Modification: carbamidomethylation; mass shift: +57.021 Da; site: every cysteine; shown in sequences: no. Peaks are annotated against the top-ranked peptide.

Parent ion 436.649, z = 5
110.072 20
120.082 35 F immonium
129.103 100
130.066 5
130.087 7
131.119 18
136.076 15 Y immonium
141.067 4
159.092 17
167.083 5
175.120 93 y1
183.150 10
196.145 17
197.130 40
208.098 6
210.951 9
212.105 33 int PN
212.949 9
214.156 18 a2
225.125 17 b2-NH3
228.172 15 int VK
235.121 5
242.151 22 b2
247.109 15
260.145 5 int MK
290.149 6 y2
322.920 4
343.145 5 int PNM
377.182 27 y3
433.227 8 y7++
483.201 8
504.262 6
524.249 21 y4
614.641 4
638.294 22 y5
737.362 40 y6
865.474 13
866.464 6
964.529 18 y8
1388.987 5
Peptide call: LQLPNMKYVKVKVNFSDR (99%)
PTMs: none
Formula: C99H163N27O26S
Bond coverage: 9 of 17
Source protein: Fermitin family homolog 2 (FERMT2, Q96AC1)
Taxon: Homo sapiens
Observed mass: 2178.209 Da
Residues whose order the peaks leave open: L1-Q2, L3-K10

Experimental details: The sample analysed here came from Homo sapiens. The sample was digested using trypsin. Fragmentation = HCD.